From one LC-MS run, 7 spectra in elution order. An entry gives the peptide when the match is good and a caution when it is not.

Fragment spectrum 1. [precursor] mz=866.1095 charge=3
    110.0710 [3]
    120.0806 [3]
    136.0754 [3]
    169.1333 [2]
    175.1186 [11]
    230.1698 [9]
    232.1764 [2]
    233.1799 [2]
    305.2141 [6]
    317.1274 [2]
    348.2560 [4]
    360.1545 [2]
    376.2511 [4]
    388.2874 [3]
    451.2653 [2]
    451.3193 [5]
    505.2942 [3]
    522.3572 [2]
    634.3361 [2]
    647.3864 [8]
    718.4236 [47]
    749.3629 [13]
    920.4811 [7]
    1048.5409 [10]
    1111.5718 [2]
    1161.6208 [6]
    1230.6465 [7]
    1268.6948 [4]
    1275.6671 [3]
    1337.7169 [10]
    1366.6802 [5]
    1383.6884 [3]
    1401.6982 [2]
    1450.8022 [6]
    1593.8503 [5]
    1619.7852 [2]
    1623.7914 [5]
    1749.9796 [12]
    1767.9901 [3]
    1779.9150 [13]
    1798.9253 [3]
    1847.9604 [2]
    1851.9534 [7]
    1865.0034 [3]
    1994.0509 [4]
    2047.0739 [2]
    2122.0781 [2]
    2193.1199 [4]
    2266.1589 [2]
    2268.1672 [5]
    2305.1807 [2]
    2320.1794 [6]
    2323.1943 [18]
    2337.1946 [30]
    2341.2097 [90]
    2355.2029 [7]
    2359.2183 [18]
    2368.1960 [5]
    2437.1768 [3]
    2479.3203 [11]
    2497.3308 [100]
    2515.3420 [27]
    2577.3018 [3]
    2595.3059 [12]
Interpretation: [TMTpro]-AEEDSK[TMTpro]S[Phospho]IQSDAPVYLR
Confidence: very strong, 98%
Also possible: none close
Precursor mass error: -0.5 ppm
Backbone bonds with an ion: 12 of 16
Measured neutral mass: 2595.307 Da
Fragment ions:
    110.0710 [3] ?
    120.0806 [3] ?
    136.0754 [3] imm. Y
    169.1333 [2] ?
    175.1186 [11] y1+
    230.1698 [9] ?
    232.1764 [2] ?
    233.1799 [2] ?
    305.2141 [6] intact tag
    317.1274 [2] ?
    348.2560 [4] a1+
    360.1545 [2] ?
    376.2511 [4] b1+
    388.2874 [3] ?
    451.2653 [2] y3+
    451.3193 [5] ?
    505.2942 [3] b2+
    522.3572 [2] ?
    634.3361 [2] b3+
    647.3864 [8] y5+
    718.4236 [47] y6+
    749.3629 [13] b4+
    920.4811 [7] y8+
    1048.5409 [10] y9+
    1111.5718 [2] ?
    1161.6208 [6] y10+
    1230.6465 [7] y11-H3PO4+
    1268.6948 [4] b6+
    1275.6671 [3] ?
    1337.7169 [10] b7-H3PO4+
    1366.6802 [5] ?
    1383.6884 [3] ?
    1401.6982 [2] ?
    1450.8022 [6] b8-H3PO4+
    1593.8503 [5] ?
    1619.7852 [2] ?
    1623.7914 [5] ?
    1749.9796 [12] y13-H3PO4+
    1767.9901 [3] ?
    1779.9150 [13] ?
    1798.9253 [3] ?
    1847.9604 [2] y13+
    1851.9534 [7] b12-H3PO4+
    1865.0034 [3] y14-H3PO4+
    1994.0509 [4] y15-H3PO4+
    2047.0739 [2] ?
    2122.0781 [2] ?
    2193.1199 [4] ?
    2266.1589 [2] ?
    2268.1672 [5] ?
    2305.1807 [2] ?
    2320.1794 [6] ?
    2323.1943 [18] ?
    2337.1946 [30] ?
    2341.2097 [90] ?
    2355.2029 [7] ?
    2359.2183 [18] ?
    2368.1960 [5] ?
    2437.1768 [3] ?
    2479.3203 [11] ?
    2497.3308 [100] ?
    2515.3420 [27] ?
    2577.3018 [3] ?
    2595.3059 [12] ?

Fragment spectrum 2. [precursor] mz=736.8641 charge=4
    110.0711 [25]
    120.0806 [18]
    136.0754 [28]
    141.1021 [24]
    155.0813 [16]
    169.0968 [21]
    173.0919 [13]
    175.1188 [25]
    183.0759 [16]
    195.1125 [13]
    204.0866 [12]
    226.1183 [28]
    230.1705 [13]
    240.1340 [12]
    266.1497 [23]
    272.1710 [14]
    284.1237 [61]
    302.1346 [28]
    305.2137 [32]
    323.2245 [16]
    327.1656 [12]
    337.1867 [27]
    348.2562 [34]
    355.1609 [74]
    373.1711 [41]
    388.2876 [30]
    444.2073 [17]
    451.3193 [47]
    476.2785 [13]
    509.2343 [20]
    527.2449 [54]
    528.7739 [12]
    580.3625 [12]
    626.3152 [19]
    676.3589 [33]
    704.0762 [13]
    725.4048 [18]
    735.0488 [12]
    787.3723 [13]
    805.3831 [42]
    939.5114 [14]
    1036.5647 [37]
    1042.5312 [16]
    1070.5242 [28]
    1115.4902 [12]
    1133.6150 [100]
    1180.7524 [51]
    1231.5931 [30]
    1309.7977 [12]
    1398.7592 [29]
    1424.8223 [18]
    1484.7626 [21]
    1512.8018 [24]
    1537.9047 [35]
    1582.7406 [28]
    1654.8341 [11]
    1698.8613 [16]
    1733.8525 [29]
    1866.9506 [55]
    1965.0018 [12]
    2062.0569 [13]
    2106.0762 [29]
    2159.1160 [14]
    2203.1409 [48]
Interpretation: [Acetyl]-SATAATVPPAAPAGEGGPPAPPPNLTS[Phospho]NRR
Confidence: weak, 50%
Also possible: [Acetyl]-SATAATVPPAAPAGEGGPPAPPPNLT[Phospho]SNRR, very weak, 35%
The peaks do not settle the modification site.
Measured neutral mass: 2943.427 Da
Fragment ions (first sequence):
    110.0711 [25] ?
    120.0806 [18] ?
    136.0754 [28] ?
    141.1021 [24] int(PA-CO)
    155.0813 [16] int(GP)
    169.0968 [21] int(PA)
    173.0919 [13] a2+
    175.1188 [25] y1+
    183.0759 [16] b2-H2O+
    195.1125 [13] int(PP)
    204.0866 [12] ?
    226.1183 [28] int(PAG)
    230.1705 [13] ?
    240.1340 [12] int(PAA)
    266.1497 [23] int(PPA)
    272.1710 [14] ?
    284.1237 [61] b3-H2O+
    302.1346 [28] b3+
    305.2137 [32] ?
    323.2245 [16] ?
    327.1656 [12] ?
    337.1867 [27] int(PPAA)
    348.2562 [34] ?
    355.1609 [74] b4-H2O+
    373.1711 [41] b4+
    388.2876 [30] ?
    444.2073 [17] b5+
    451.3193 [47] ?
    476.2785 [13] ?
    509.2343 [20] ?
    527.2449 [54] b6-H2O+
    528.7739 [12] ?
    580.3625 [12] ?
    626.3152 [19] b7-H2O+
    676.3589 [33] ?
    704.0762 [13] ?
    725.4048 [18] ?
    735.0488 [12] ?
    787.3723 [13] ?
    805.3831 [42] ?
    939.5114 [14] y8-H3PO4+
    1036.5647 [37] y9-H3PO4+
    1042.5312 [16] ?
    1070.5242 [28] ?
    1115.4902 [12] ?
    1133.6150 [100] y10-H3PO4+
    1180.7524 [51] ?
    1231.5931 [30] y10+
    1309.7977 [12] ?
    1398.7592 [29] y13-H3PO4+
    1424.8223 [18] ?
    1484.7626 [21] ?
    1512.8018 [24] y15-H3PO4+
    1537.9047 [35] ?
    1582.7406 [28] ?
    1654.8341 [11] ?
    1698.8613 [16] y17-H3PO4+
    1733.8525 [29] ?
    1866.9506 [55] y19-H3PO4+
    1965.0018 [12] ?
    2062.0569 [13] ?
    2106.0762 [29] y22-H3PO4+
    2159.1160 [14] ?
    2203.1409 [48] y23-H3PO4+

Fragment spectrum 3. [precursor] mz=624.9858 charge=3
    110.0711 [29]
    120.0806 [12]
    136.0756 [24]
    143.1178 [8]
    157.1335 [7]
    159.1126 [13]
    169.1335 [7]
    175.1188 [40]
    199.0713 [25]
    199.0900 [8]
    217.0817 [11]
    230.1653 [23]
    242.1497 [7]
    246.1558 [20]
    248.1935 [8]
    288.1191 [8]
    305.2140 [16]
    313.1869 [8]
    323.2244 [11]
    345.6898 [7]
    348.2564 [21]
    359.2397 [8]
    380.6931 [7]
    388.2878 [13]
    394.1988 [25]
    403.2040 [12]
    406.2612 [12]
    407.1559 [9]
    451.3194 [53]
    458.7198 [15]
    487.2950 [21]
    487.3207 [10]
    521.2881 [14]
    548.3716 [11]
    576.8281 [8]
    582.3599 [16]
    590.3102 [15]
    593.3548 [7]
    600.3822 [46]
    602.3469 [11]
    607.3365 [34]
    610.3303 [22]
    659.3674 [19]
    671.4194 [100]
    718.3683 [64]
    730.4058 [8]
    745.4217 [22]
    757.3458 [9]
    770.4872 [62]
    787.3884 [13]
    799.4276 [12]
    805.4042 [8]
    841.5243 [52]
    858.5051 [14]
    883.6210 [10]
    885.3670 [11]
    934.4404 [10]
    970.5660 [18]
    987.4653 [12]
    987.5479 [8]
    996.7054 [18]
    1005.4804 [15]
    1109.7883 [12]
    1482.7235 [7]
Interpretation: [TMTpro]-TDS[Phospho]QSEAVAIQAIR
Confidence: strong, 95%
Also possible: none close
Precursor mass error: +2.2 ppm
Backbone bonds with an ion: 10 of 13
Measured neutral mass: 1871.936 Da
Fragment ions:
    110.0711 [29] ?
    120.0806 [12] ?
    136.0756 [24] ?
    143.1178 [8] ?
    157.1335 [7] ?
    159.1126 [13] ?
    169.1335 [7] ?
    175.1188 [40] y1+
    199.0713 [25] int(SE-H2O)
    199.0900 [8] ?
    217.0817 [11] int(SE)
    230.1653 [23] ?
    242.1497 [7] int(IQ)
    246.1558 [20] ?
    248.1935 [8] ?
    288.1191 [8] int(SEA)
    305.2140 [16] intact tag
    313.1869 [8] int(AIQ)
    323.2244 [11] ?
    345.6898 [7] ?
    348.2564 [21] ?
    359.2397 [8] y3+
    380.6931 [7] ?
    388.2878 [13] ?
    394.1988 [25] ?
    403.2040 [12] ?
    406.2612 [12] b1+
    407.1559 [9] ?
    451.3194 [53] ?
    458.7198 [15] ?
    487.2950 [21] y4+
    487.3207 [10] ?
    521.2881 [14] b2+
    548.3716 [11] ?
    576.8281 [8] ?
    582.3599 [16] ?
    590.3102 [15] b3-H3PO4+
    593.3548 [7] ?
    600.3822 [46] y5+
    602.3469 [11] ?
    607.3365 [34] ?
    610.3303 [22] ?
    659.3674 [19] ?
    671.4194 [100] y6+
    718.3683 [64] b4-H3PO4+
    730.4058 [8] ?
    745.4217 [22] ?
    757.3458 [9] ?
    770.4872 [62] y7+
    787.3884 [13] ?
    799.4276 [12] ?
    805.4042 [8] b5-H3PO4+
    841.5243 [52] y8+
    858.5051 [14] ?
    883.6210 [10] ?
    885.3670 [11] b5-H2O+
    934.4404 [10] b6-H3PO4+
    970.5660 [18] y9+
    987.4653 [12] ?
    987.5479 [8] ?
    996.7054 [18] ?
    1005.4804 [15] b7-H3PO4+
    1109.7883 [12] ?
    1482.7235 [7] ?

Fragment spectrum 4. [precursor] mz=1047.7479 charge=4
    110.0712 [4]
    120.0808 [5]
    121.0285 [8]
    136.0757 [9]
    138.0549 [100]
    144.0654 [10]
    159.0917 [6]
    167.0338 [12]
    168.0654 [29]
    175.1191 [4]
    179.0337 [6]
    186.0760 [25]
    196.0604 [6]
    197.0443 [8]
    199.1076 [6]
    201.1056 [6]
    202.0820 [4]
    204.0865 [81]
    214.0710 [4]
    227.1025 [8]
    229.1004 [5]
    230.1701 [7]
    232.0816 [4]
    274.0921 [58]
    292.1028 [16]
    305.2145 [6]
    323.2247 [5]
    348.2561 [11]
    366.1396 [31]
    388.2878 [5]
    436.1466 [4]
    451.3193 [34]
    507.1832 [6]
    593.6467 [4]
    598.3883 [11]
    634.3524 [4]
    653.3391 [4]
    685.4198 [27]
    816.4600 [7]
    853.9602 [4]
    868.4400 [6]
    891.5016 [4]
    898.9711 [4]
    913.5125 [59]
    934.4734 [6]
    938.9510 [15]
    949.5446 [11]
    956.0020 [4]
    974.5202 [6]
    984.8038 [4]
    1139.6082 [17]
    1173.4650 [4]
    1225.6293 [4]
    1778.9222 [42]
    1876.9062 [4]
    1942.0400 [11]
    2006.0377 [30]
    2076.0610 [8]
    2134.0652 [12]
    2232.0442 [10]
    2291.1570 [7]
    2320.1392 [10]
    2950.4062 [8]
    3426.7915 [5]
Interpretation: [TMTpro]-QK[TMTpro]GS[Phospho]TDRDNADPEEWVNSESDPEPMSFK[TMTpro]
Confidence: moderate, 65%
Also possible: [TMTpro]-QK[TMTpro]GST[Phospho]DRDNADPEEWVNSESDPEPMSFK[TMTpro], very weak, 25%
The peaks do not settle the modification site.
Measured neutral mass: 4186.962 Da
Fragment ions (first sequence):
    110.0712 [4] ?
    120.0808 [5] imm. F
    121.0285 [8] ?
    136.0757 [9] ?
    138.0549 [100] ?
    144.0654 [10] ?
    159.0917 [6] imm. W
    167.0338 [12] ?
    168.0654 [29] ?
    175.1191 [4] ?
    179.0337 [6] ?
    186.0760 [25] ?
    196.0604 [6] ?
    197.0443 [8] ?
    199.1076 [6] ?
    201.1056 [6] ?
    202.0820 [4] ?
    204.0865 [81] ?
    214.0710 [4] ?
    227.1025 [8] ?
    229.1004 [5] ?
    230.1701 [7] ?
    232.0816 [4] ?
    274.0921 [58] ?
    292.1028 [16] ?
    305.2145 [6] intact tag
    323.2247 [5] ?
    348.2561 [11] ?
    366.1396 [31] ?
    388.2878 [5] ?
    436.1466 [4] ?
    451.3193 [34] y1+
    507.1832 [6] ?
    593.6467 [4] ?
    598.3883 [11] y2+
    634.3524 [4] ?
    653.3391 [4] b6++
    685.4198 [27] y3+
    816.4600 [7] y4+
    853.9602 [4] ?
    868.4400 [6] ?
    891.5016 [4] ?
    898.9711 [4] ?
    913.5125 [59] y5+
    934.4734 [6] ?
    938.9510 [15] b11++
    949.5446 [11] ?
    956.0020 [4] ?
    974.5202 [6] ?
    984.8038 [4] ?
    1139.6082 [17] y7+
    1173.4650 [4] ?
    1225.6293 [4] ?
    1778.9222 [42] b11-H3PO4+
    1876.9062 [4] b11+
    1942.0400 [11] ?
    2006.0377 [30] ?
    2076.0610 [8] ?
    2134.0652 [12] b14-H3PO4+
    2232.0442 [10] b14+
    2291.1570 [7] ?
    2320.1392 [10] b15-H3PO4+
    2950.4062 [8] ?
    3426.7915 [5] ?

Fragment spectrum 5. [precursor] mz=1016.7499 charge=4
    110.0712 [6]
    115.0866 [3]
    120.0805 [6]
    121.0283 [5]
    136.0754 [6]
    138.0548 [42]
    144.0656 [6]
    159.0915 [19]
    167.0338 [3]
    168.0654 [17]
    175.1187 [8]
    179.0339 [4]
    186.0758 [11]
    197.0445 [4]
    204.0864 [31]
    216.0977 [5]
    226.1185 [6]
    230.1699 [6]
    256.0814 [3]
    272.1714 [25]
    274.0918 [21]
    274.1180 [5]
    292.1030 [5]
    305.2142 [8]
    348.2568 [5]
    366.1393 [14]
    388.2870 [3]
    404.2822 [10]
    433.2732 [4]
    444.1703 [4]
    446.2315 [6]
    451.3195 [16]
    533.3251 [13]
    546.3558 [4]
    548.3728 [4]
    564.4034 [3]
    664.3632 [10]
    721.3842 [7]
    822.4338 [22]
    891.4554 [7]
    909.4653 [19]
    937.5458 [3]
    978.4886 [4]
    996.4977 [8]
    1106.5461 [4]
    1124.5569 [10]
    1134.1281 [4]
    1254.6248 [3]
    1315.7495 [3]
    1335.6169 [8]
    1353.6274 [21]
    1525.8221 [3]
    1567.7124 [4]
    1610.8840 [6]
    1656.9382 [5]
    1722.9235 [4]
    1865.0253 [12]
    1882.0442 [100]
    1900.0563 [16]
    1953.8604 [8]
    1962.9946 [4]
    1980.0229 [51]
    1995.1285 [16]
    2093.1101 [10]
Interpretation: [TMTpro]-VEMGTSSQNDVDMSWIPQETLNQINK[TMTpro]AS[Phospho]PR
Confidence: strong, 90%
Also possible: [TMTpro]-VEMGTSSQNDVDMSWIPQET[Phospho]LNQINK[TMTpro]ASPR, very weak, 5%
The peaks do not settle the modification site.
Precursor mass error: +0.7 ppm
Backbone bonds with an ion: 14 of 29
Measured neutral mass: 4062.970 Da
Fragment ions (first sequence):
    110.0712 [6] ?
    115.0866 [3] ?
    120.0805 [6] ?
    121.0283 [5] ?
    136.0754 [6] ?
    138.0548 [42] ?
    144.0656 [6] ?
    159.0915 [19] imm. W
    167.0338 [3] ?
    168.0654 [17] ?
    175.1187 [8] y1+
    179.0339 [4] ?
    186.0758 [11] ?
    197.0445 [4] ?
    204.0864 [31] ?
    216.0977 [5] int(SQ)
    226.1185 [6] int(PQ)
    230.1699 [6] ?
    256.0814 [3] ?
    272.1714 [25] y2+
    274.0918 [21] ?
    274.1180 [5] int(SW)
    292.1030 [5] ?
    305.2142 [8] intact tag
    348.2568 [5] ?
    366.1393 [14] ?
    388.2870 [3] ?
    404.2822 [10] b1+
    433.2732 [4] ?
    444.1703 [4] int(NDVD)
    446.2315 [6] ?
    451.3195 [16] ?
    533.3251 [13] b2+
    546.3558 [4] ?
    548.3728 [4] ?
    564.4034 [3] ?
    664.3632 [10] b3+
    721.3842 [7] b4+
    822.4338 [22] b5+
    891.4554 [7] b6-H2O+
    909.4653 [19] b6+
    937.5458 [3] ?
    978.4886 [4] b7-H2O+
    996.4977 [8] b7+
    1106.5461 [4] b8-H2O+
    1124.5569 [10] b8+
    1134.1281 [4] ?
    1254.6248 [3] ?
    1315.7495 [3] ?
    1335.6169 [8] b10-H2O+
    1353.6274 [21] b10+
    1525.8221 [3] ?
    1567.7124 [4] b12+
    1610.8840 [6] ?
    1656.9382 [5] y12-H3PO4+
    1722.9235 [4] ?
    1865.0253 [12] ?
    1882.0442 [100] y14-H3PO4+
    1900.0563 [16] ?
    1953.8604 [8] b15-H2O+
    1962.9946 [4] y14-NH3+
    1980.0229 [51] y14+
    1995.1285 [16] y15-H3PO4+
    2093.1101 [10] y15+

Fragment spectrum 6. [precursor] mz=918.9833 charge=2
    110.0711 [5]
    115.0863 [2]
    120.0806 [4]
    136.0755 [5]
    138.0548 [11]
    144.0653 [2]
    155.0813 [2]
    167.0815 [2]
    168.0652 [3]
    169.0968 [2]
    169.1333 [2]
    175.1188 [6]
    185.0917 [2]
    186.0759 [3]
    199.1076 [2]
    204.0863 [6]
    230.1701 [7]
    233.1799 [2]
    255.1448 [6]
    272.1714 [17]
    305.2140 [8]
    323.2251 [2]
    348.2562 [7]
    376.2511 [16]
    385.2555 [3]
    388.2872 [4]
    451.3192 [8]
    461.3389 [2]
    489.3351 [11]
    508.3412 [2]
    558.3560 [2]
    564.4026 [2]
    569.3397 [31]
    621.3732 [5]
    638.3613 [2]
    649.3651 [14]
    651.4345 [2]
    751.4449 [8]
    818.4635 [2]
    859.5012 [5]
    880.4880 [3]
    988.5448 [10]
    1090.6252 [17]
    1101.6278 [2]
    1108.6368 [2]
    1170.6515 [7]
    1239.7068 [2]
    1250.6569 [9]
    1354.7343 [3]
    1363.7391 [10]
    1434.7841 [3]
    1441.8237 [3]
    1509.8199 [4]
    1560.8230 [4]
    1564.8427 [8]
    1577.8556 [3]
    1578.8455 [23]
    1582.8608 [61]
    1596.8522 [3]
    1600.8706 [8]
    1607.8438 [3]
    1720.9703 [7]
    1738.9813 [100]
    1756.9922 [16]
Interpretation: [TMTpro]-ALC[Carbamidomethyl]PLEIS[Phospho]PSLPR
Confidence: very strong, 99%
Also possible: none close
Precursor mass error: -1.1 ppm
Backbone bonds with an ion: 10 of 12
Measured neutral mass: 1835.952 Da
Fragment ions:
    110.0711 [5] ?
    115.0863 [2] ?
    120.0806 [4] ?
    136.0755 [5] ?
    138.0548 [11] ?
    144.0653 [2] ?
    155.0813 [2] ?
    167.0815 [2] ?
    168.0652 [3] ?
    169.0968 [2] ?
    169.1333 [2] ?
    175.1188 [6] y1+
    185.0917 [2] ?
    186.0759 [3] ?
    199.1076 [2] ?
    204.0863 [6] ?
    230.1701 [7] ?
    233.1799 [2] ?
    255.1448 [6] y2-NH3+
    272.1714 [17] y2+
    305.2140 [8] intact tag
    323.2251 [2] ?
    348.2562 [7] a1+
    376.2511 [16] b1+
    385.2555 [3] y3+
    388.2872 [4] ?
    451.3192 [8] ?
    461.3389 [2] a2+
    489.3351 [11] b2+
    508.3412 [2] ?
    558.3560 [2] ?
    564.4026 [2] ?
    569.3397 [31] y5+
    621.3732 [5] a3+
    638.3613 [2] y6-H3PO4+
    649.3651 [14] b3+
    651.4345 [2] ?
    751.4449 [8] y7-H3PO4+
    818.4635 [2] ?
    859.5012 [5] b5+
    880.4880 [3] y8-H3PO4+
    988.5448 [10] b6+
    1090.6252 [17] y10-H3PO4+
    1101.6278 [2] b7+
    1108.6368 [2] ?
    1170.6515 [7] b8-H3PO4+
    1239.7068 [2] ?
    1250.6569 [9] y11-H3PO4+
    1354.7343 [3] b10-H3PO4+
    1363.7391 [10] y12-H3PO4+
    1434.7841 [3] ?
    1441.8237 [3] ?
    1509.8199 [4] ?
    1560.8230 [4] ?
    1564.8427 [8] ?
    1577.8556 [3] ?
    1578.8455 [23] ?
    1582.8608 [61] ?
    1596.8522 [3] ?
    1600.8706 [8] ?
    1607.8438 [3] ?
    1720.9703 [7] ?
    1738.9813 [100] ?
    1756.9922 [16] ?

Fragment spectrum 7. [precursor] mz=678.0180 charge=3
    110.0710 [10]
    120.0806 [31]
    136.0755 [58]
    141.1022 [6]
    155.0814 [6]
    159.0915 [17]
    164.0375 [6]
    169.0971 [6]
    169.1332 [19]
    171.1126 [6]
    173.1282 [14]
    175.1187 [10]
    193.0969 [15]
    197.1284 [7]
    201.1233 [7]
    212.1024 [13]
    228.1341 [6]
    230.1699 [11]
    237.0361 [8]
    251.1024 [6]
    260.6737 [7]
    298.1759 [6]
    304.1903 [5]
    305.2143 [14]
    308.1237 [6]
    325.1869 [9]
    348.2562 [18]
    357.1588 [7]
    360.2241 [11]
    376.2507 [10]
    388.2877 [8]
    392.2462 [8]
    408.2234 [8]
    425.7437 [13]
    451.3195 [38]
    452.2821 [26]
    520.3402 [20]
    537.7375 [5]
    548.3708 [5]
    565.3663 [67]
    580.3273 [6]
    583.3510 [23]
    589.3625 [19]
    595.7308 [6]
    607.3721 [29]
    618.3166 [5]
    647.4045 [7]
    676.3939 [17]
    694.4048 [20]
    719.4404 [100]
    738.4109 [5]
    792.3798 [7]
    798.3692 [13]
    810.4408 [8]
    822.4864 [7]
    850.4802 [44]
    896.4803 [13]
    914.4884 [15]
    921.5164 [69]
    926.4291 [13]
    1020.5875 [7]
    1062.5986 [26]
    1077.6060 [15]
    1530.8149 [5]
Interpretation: [TMTpro]-FLPGMAVGYSSS[Phospho]K[TMTpro]
Confidence: very strong, 99%
Also possible: none close
Precursor mass error: -3.7 ppm
Backbone bonds with an ion: 10 of 12
Measured neutral mass: 2031.032 Da
Fragment ions:
    110.0710 [10] ?
    120.0806 [31] imm. F
    136.0755 [58] imm. Y
    141.1022 [6] ?
    155.0814 [6] int(PG)
    159.0915 [17] ?
    164.0375 [6] ?
    169.0971 [6] ?
    169.1332 [19] ?
    171.1126 [6] int(AV)
    173.1282 [14] ?
    175.1187 [10] ?
    193.0969 [15] ?
    197.1284 [7] ?
    201.1233 [7] ?
    212.1024 [13] ?
    228.1341 [6] int(AVG)
    230.1699 [11] ?
    237.0361 [8] ?
    251.1024 [6] int(YS)
    260.6737 [7] y2-H3PO4++
    298.1759 [6] ?
    304.1903 [5] y3-H3PO4++
    305.2143 [14] intact tag
    308.1237 [6] int(GYS)
    325.1869 [9] ?
    348.2562 [18] ?
    357.1588 [7] int(PGMA)
    360.2241 [11] ?
    376.2507 [10] ?
    388.2877 [8] ?
    392.2462 [8] ?
    408.2234 [8] ?
    425.7437 [13] ?
    451.3195 [38] y1+
    452.2821 [26] b1+
    520.3402 [20] y2-H3PO4+
    537.7375 [5] ?
    548.3708 [5] ?
    565.3663 [67] b2+
    580.3273 [6] ?
    583.3510 [23] ?
    589.3625 [19] ?
    595.7308 [6] ?
    607.3721 [29] y3-H3PO4+
    618.3166 [5] y2+
    647.4045 [7] ?
    676.3939 [17] ?
    694.4048 [20] y4-H3PO4+
    719.4404 [100] b4+
    738.4109 [5] ?
    792.3798 [7] y4+
    798.3692 [13] ?
    810.4408 [8] ?
    822.4864 [7] a5+
    850.4802 [44] b5+
    896.4803 [13] ?
    914.4884 [15] y6-H3PO4+
    921.5164 [69] b6+
    926.4291 [13] ?
    1020.5875 [7] b7+
    1062.5986 [26] ?
    1077.6060 [15] b8+
    1530.8149 [5] ?

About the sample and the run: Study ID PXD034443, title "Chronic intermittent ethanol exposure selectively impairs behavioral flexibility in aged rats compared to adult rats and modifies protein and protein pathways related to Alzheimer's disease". Species: Rattus norvegicus. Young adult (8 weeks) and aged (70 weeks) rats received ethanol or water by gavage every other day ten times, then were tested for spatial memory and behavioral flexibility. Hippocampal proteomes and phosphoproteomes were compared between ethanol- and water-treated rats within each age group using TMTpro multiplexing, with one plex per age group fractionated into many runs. Recorded for this sample: material: hippocampus; time: aged (70 weeks old at start); extract: phosphopeptide enrichment; tmt mix: ethanol gavage and water gavage rats; fraction: 5. Digested with trypsin. The instrument in this experiment was Q Exactive HF.